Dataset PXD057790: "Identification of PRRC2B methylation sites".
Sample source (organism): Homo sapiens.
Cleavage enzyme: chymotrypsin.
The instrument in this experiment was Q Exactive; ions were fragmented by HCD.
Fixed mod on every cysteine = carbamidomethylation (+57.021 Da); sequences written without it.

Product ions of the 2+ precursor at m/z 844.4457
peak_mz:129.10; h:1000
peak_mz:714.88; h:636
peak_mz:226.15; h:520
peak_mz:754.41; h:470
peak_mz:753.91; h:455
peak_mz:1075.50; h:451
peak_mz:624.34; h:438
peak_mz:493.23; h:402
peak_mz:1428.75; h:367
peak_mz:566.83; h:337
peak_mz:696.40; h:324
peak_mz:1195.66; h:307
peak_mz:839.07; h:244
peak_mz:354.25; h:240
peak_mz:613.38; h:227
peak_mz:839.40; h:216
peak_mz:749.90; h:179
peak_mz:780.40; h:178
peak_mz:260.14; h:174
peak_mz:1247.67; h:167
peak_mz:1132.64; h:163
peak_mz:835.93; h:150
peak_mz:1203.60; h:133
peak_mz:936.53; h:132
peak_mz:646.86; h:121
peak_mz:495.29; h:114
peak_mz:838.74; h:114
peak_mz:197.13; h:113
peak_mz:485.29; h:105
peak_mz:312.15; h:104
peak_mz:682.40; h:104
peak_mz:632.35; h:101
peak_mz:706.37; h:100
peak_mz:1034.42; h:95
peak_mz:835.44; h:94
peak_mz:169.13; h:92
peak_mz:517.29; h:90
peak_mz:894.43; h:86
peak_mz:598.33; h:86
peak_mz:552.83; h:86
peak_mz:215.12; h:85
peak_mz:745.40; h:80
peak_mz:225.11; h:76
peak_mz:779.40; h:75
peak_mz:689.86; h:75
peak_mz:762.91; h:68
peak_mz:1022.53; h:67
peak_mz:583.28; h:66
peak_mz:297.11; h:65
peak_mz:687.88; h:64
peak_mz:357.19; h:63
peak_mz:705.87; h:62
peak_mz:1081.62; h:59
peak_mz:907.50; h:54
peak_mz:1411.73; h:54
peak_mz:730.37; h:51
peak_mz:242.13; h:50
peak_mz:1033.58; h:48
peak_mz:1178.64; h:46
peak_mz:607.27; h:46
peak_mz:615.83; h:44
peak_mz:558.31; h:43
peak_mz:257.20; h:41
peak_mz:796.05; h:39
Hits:
1. KMPKKPKNENPVDY [confident, 99%]
Modified residues: none
Precursor error: +0.3 ppm
Matched intensity: 60%
Bonds covered: 10 of 13
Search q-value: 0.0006
Source protein: Interleukin enhancer-binding factor 3 (ILF3, Q12906)
Position in protein: 342-355
Measured neutral mass: 1686.877 Da
Peptide ends: one end was not made by the enzyme
Residues the ladder does not order: P6-E9
Peaks accounted for: 297.11 (y2 +DY); 493.23 (y4 +PV); 607.27 (y5 +N); 1075.50 (y9); 1203.60 (y10 +K); 1428.75 (y12 +PK); 714.88 (y12++); 780.40 (y13++ +M); 260.14 (b2 +KM); 357.19 (b3 +P); 485.29 (b4 +K); 613.38 (b5 +K); 1081.62 (b9); 1195.66 (b10 +N); 598.33 (b10++); 646.86 (b11++ +P); 696.40 (b12++ +V); 753.91 (b13++ +D); 1411.73 (y12-NH3); 705.87 (y12-H2O++); 706.37 (y12-NH3++); 242.13 (b2-H2O); 1178.64 (b10-NH3); 687.88 (b12-NH3++); 745.40 (b13-NH3++); 835.44 (precursor-H2O++); 835.93 (precursor-NH3++); 169.13 (int. PV-CO); 197.13 (int. PV); 226.15 (int. PK); 257.20 (int. KK); 312.15 (int. PVD); 354.25 (int. PKK); 583.28 (int. PKNEN); 754.41 (b13++ 13C)